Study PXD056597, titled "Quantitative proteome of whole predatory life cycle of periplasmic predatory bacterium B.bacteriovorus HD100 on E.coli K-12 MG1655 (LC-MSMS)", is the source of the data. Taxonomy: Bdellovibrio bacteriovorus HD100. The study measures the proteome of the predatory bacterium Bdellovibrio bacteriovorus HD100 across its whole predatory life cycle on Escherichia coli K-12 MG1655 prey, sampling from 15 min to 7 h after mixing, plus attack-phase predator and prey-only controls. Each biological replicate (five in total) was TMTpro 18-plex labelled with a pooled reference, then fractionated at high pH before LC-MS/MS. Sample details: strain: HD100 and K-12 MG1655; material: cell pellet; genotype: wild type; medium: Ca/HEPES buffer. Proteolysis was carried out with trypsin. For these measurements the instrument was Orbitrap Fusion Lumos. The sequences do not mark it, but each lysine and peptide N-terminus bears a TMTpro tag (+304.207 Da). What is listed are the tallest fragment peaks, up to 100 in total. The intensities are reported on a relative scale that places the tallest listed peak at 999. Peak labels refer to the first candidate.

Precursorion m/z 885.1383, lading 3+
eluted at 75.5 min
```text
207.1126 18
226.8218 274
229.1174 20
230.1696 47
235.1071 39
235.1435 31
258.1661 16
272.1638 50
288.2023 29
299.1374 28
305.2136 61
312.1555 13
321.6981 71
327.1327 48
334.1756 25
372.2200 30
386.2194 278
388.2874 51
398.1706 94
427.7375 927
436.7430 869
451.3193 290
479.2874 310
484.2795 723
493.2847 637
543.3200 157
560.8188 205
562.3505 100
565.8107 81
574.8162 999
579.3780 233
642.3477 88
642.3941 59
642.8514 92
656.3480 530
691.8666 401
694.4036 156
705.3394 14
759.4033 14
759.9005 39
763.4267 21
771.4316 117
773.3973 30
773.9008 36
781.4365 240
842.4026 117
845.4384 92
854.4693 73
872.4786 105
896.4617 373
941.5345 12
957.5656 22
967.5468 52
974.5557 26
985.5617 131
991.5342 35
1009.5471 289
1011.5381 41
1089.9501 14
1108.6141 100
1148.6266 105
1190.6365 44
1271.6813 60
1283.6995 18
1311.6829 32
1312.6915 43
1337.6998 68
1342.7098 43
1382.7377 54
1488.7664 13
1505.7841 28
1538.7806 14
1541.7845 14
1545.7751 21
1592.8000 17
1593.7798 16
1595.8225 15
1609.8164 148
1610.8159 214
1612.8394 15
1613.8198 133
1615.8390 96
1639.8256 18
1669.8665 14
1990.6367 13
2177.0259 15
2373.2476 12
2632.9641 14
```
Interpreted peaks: 207.1126 int YA-CO, 229.1174 int VE, 235.1071 int YA, 272.1638 b2++, 299.1374 int YY-CO, 305.2136 intact tag, 321.6981 b3++, 327.1327 int YY, 334.1756 int AYV, 386.2194 b4++, 398.1706 int YYA, 427.7375 b5-H2O++, 436.7430 b5++, 451.3193 y1, 484.2795 b6-H2O++, 493.2847 b6++, 543.3200 b2, 562.3505 y2-NH3, 565.8107 b7-H2O++, 574.8162 b7++, 579.3780 y2, 642.3941 b3, 656.3480 b8++, 691.8666 b9++, 694.4036 y3, 763.4267 y4-H2O, 771.4316 b4, 773.3973 b10++, 773.9008 b10++ 13C, 781.4365 y4, 854.4693 b5-H2O, 872.4786 b5, 896.4617 y5, 957.5656 a6, 967.5468 b6-H2O, 985.5617 b6, 991.5342 y6-H2O, 1009.5471 y6, 1108.6141 y7, 1148.6266 b7, 1271.6813 y8, 1283.6995 a8, 1311.6829 b8, 1312.6915 b8 13C, 1342.7098 y9, 1382.7377 b9, 1505.7841 y10, 1545.7751 b10
Call: THVETIYYAYVLDSDQK (prob. 0.99)
Formula: C109[13C]14H187N23[15N]4O37; Explained intensity: 78%; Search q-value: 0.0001; Source protein: Magnesium transporter MgtE (mgtE, Q6MK67); Organism: Bdellovibrio bacteriovorus; Order not fixed by the main ion series: T1-H2